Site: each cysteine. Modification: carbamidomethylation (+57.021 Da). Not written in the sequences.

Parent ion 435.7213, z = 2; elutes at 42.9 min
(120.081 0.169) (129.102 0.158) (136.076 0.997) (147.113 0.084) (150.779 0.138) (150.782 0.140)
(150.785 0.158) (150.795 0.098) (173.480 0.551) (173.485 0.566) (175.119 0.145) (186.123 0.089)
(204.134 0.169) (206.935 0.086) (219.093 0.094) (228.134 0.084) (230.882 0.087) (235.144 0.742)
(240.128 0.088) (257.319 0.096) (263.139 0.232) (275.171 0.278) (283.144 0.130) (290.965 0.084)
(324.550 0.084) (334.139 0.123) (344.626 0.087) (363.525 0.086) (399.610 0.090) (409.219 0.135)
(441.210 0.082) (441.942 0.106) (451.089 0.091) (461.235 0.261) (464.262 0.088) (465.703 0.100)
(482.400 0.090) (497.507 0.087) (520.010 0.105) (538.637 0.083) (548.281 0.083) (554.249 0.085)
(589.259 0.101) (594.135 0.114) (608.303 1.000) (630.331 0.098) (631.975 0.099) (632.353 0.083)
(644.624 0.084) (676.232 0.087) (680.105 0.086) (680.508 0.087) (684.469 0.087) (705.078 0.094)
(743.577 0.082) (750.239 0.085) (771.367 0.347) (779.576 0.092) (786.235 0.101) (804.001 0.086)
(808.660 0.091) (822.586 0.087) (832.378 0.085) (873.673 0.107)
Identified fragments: Imm-F = 120.081 | y_1-H2O = 129.102 | Imm-Y = 136.076 | y_1 = 147.113 | y_2-H2O = 186.123 | y_2 = 204.134 | a_2 = 235.144 | b_2 = 263.139 | y_3 = 275.171 | internal-FGE = 334.139 | y_5 = 461.235 | y_6 = 608.303 | y_7 = 771.367
Peptide candidates:
- VYFGEAGK - 0.99
PTMs: none
Precursor error: -0.3 ppm
Bond coverage: 6 of 7
From protein: tRNA-binding domain-containing protein (CHLRE_01g046652v5, A0A2K3E7P6)
Organism: Chlamydomonas reinhardtii

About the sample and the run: Taxon: Chlamydomonas reinhardtii. Proteolysis was carried out with trypsin. Mass spectrometer Orbitrap Fusion, fragmentation HCD.